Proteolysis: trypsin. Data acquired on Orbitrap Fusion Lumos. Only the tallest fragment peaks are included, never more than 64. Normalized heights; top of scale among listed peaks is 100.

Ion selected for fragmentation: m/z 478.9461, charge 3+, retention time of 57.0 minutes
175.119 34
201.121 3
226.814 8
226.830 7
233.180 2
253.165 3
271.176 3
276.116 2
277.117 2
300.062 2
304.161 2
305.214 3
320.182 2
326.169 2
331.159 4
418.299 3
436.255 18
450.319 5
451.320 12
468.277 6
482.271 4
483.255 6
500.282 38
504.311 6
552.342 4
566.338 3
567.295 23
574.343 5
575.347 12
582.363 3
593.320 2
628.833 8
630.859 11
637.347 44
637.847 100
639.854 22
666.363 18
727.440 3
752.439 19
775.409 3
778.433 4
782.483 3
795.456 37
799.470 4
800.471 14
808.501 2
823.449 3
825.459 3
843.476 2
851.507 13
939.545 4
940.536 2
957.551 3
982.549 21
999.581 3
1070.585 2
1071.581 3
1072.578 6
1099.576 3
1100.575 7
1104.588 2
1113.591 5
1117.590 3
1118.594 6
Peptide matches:
1. [TMTpro]-MMVIRPVER, very strong
Formula: C56[13C]7H112N16[15N]2O15S2
Theoretical neutral mass: 1433.8172 Da
Matched intensity: 37%
Cleavages seen: 6 of 8
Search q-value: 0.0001
Measured neutral mass: 1433.816 Da
Order not shown by the fragments: I4-R5, P6-V7
Annotation: 175.119 -> y1 | 304.161 -> y2 | 305.214 -> whole tag | 320.182 -> y5-NH3^2+ | 326.169 -> internal-PVE | 436.255 -> b1 | 468.277 -> b5^2+ | 482.271 -> y4-H2O | 483.255 -> y4-NH3 | 500.282 -> y4 | 566.338 -> b7^2+ | 567.295 -> b2 | 630.859 -> b8^2+ | 666.363 -> b3 | 752.439 -> y6-NH3 | 851.507 -> y7-NH3 | 982.549 -> y8-NH3 | 999.581 -> y8